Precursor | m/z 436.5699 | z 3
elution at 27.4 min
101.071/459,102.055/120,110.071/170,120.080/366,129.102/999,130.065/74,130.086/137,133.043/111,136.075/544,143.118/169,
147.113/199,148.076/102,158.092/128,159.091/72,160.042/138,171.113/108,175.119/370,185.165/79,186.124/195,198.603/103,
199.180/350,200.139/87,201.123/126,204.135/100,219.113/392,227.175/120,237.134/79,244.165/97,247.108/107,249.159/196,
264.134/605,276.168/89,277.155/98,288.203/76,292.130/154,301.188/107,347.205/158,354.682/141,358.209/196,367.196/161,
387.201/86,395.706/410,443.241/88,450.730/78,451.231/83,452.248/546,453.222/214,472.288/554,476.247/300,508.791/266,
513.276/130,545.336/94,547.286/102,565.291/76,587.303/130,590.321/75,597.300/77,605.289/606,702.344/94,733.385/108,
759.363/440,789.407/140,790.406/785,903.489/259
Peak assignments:
101.071 → a1
102.055 → imm. E
136.075 → imm. Y
143.118 → internal-LG-CO
158.092 → y1-NH3
171.113 → internal-LG
175.119 → y1
186.124 → internal-GK
199.180 → internal-LL-CO
227.175 → internal-LL
249.159 → internal-YL-CO
264.134 → a2
276.168 → y2
277.155 → internal-YL
292.130 → b2
347.205 → y3
367.196 → y6++
387.201 → b3-H2O
395.706 → y7++
443.241 → y8-H2O++
452.248 → y8++
476.247 → y4
508.791 → y9++
590.321 → y10++
605.289 → y5
733.385 → y6
790.406 → y7
903.489 → y8
Leading candidate: (+57.02)-AYLLGKEEATR (prob. 85%); alternatively anything else (prob. 15%)
PTMs: carbamidomethylation on the N-terminus
Chemical formula: C57H94N16O19
Calculated monoisotopic mass: 1306.6881 Da
Explained intensity: 55%
Bonds covered: 10 of 10
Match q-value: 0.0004
Source protein: Sequestosome-1 (Sqstm1, Q64337)
Protein positions: 8-18
Organism: Mus musculus
Precursor neutral mass: 1306.688 Da
Stretches of unproven order: none

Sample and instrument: Taxonomy: Mus musculus. The proteins were cleaved with trypsin. For these measurements the instrument was Orbitrap Eclipse and fragmentation was done by HCD.